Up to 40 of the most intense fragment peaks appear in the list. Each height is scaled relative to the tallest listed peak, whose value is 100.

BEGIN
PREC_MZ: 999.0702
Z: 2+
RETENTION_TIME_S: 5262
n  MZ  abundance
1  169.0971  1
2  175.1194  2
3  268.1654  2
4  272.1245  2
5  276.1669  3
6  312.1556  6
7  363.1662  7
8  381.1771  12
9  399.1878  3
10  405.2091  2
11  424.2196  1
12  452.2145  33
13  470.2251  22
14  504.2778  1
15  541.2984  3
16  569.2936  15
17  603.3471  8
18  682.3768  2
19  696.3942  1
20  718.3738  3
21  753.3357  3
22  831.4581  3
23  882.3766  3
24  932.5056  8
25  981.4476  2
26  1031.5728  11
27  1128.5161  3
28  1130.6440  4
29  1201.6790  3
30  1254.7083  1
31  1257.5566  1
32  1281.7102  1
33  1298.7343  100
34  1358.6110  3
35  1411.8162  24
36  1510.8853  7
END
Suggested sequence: QVTSAVLPAVVTLDVVETR
Probability correct: 99%
PTMs: none; Intensity explained: 76%; Protein match: Do family serine endopeptidase (FUT82_02860, A0A0B7GXS8); Protein positions: 66-84; Residues the ladder does not order: Q1-A5
Annotation:
y_12	1298.7343
y_13	1411.8162
b_5-NH3	470.2251
b_6-NH3	569.2936
y_9	1031.5728
y_8	932.5056
y_5	603.3471
y_14	1510.8853
b_3-NH3	312.1556
y_10	1130.6440
y_11	1201.6790
y_2	276.1669
y_6	718.3738
b_4-NH3	399.1878
y_7	831.4581
b_7-NH3	682.3768
internal-PAV	268.1654
y_1	175.1194
y_3	405.2091
y_4	504.2778
internal-PA	169.0971
y_12-NH3	1281.7102

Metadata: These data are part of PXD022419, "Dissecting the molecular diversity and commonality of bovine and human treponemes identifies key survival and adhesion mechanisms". Conditions of this sample: organism: Treponema phagedenis; material: cell pellet. The digest was prepared with trypsin. Data acquired on Q Exactive.